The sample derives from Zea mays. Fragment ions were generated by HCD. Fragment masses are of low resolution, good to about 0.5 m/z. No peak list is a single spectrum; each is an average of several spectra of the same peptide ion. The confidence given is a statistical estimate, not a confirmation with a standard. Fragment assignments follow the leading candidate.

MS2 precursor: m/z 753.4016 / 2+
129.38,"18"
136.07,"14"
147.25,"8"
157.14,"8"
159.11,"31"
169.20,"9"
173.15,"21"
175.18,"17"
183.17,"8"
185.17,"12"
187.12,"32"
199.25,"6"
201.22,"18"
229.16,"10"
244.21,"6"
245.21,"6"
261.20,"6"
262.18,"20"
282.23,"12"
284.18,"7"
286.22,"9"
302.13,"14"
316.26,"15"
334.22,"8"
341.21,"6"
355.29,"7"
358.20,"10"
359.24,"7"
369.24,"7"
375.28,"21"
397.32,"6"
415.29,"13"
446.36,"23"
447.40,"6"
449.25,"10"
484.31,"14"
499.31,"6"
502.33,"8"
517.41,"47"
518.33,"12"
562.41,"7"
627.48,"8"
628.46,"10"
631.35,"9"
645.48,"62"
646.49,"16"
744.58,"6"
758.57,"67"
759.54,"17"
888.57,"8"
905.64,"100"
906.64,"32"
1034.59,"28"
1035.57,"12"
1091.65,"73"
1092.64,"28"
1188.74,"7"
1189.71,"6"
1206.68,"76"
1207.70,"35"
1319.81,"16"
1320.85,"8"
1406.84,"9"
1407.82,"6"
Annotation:
175.18 y1
262.18 y2
375.28 y3
446.36 y4
517.41 y5
645.48 y6
758.57 y7
905.64 y8
1034.59 y9
1091.65 y10
1206.68 y11
1319.81 y12
1406.84 y13
187.12 b2
415.29 b4
157.14 y1-H2O
244.21 y2-H2O
245.21 y2-NH3
358.20 y3-NH3
499.31 y5-H2O
627.48 y6-H2O
628.46 y6-NH3
888.57 y8-NH3
1188.74 y11-H2O
169.20 b2-H2O
282.23 b3-H2O
397.32 b4-H2O
159.11 a2
744.58 prec-H2O²⁺
447.40 y4+i
518.33 y5+i
646.49 y6+i
759.54 y7+i
906.64 y8+i
1035.57 y9+i
1092.64 y10+i
1207.70 y11+i
1320.85 y12+i
1407.82 y13+i
First choice: VSLDGEFLQAALSR
Confidence: very high
Monoisotopic mass: 1504.7886 Da | Matched intensity: 78% | Bonds covered: 13 of 13 | Residues the ladder does not order: none